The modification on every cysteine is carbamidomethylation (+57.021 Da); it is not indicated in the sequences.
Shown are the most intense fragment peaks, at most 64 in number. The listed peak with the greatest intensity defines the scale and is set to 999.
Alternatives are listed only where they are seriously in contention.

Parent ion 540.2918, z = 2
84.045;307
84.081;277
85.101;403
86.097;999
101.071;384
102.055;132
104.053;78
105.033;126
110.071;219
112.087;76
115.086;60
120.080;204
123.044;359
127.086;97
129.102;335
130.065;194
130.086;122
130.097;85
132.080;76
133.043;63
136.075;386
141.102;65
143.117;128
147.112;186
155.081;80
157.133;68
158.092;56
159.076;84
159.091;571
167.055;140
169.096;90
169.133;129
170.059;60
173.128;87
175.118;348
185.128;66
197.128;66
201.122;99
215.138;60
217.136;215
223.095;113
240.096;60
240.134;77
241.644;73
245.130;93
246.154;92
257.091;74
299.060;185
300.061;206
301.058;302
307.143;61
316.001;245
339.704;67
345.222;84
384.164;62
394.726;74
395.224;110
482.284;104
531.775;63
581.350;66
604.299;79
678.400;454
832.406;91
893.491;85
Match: WSQPVHVAR (0.99)
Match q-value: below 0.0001 | Protein match: Protein 4.2 (EPB42, P16452) | Organism: Homo sapiens | Stretches of unproven order: S2-Q3
Peak labels:
159.091 → imm W
678.400 → y6+
101.071 → imm Q
175.118 → y1+
84.045 → imm Q-NH3
110.071 → imm H
395.224 → y7-NH3++
482.284 → y4+
246.154 → y2+
893.491 → y8+
345.222 → y3+
112.087 → imm R-NH3
241.644 → y4++
339.704 → y6++
581.350 → y5+
531.775 → prec-NH3++
384.164 → b3-H2O+
158.092 → y1-NH3+

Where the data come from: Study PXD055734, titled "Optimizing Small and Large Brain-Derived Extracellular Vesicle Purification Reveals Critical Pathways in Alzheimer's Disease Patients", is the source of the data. Sampled organism(s): Homo sapiens. Proteolytic enzyme: trypsin. Spectra from Q Exactive, fragmentation method HCD.